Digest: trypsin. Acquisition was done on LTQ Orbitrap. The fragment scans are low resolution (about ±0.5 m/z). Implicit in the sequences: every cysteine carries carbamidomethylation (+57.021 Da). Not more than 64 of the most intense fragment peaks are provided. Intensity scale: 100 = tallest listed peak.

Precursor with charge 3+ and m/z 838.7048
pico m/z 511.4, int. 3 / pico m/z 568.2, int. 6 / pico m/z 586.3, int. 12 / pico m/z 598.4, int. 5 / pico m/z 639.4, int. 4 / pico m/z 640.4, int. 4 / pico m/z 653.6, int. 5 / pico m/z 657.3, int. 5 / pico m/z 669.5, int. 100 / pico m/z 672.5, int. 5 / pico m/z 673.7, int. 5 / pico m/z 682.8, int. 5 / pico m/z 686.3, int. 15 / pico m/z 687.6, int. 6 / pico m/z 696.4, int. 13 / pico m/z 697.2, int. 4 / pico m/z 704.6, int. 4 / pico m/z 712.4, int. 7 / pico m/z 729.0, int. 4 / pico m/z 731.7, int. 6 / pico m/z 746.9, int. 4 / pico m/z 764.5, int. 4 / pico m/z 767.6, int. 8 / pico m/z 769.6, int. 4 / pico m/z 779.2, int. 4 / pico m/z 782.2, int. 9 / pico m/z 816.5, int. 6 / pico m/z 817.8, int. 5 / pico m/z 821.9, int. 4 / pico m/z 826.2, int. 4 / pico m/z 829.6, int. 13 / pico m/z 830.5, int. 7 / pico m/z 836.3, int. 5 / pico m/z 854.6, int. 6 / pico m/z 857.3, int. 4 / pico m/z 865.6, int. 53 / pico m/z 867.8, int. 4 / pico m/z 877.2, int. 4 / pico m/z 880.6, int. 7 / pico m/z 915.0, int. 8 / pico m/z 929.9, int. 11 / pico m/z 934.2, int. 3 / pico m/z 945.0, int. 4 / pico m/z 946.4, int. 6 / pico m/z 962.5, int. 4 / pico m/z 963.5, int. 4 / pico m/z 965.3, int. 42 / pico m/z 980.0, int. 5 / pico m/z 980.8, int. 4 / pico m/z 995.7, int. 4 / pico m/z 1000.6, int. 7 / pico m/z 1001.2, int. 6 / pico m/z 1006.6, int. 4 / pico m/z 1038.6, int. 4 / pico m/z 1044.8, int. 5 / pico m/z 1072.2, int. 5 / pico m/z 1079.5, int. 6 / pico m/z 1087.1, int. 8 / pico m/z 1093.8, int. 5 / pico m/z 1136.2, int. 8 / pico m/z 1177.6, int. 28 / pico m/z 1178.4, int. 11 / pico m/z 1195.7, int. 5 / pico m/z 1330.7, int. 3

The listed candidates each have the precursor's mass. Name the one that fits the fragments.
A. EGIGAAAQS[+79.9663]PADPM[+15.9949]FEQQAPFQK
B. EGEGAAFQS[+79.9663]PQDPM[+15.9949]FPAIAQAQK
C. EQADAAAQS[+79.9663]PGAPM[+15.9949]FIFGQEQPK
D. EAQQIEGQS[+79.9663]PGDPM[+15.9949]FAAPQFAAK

Candidate C, EQADAAAQS[+79.9663]PGAPM[+15.9949]FIFGQEQPK. Ion matches (b and y): 3 for A, 4 for B, 13 for C and 1 for D.

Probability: 99%
Peak assignments: y6 at 686.3 | y8 at 946.4 | y11^2 at 669.5 | y14^2 at 782.2 | y15^2 at 865.6 | y16^2 at 929.9 | y17^2 at 965.3 | y18^2 at 1000.6 | b6 at 586.3 | b7 at 657.3 | b12 at 1177.6 | b17^2 at 915.0 | b21^2 at 1136.2 | y16-H3PO4^2 at 880.6 | b9-H3PO4 at 854.6 | b12-H3PO4 at 1079.5 | b21-H3PO4^2 at 1087.1 | b12 iso1 at 1178.4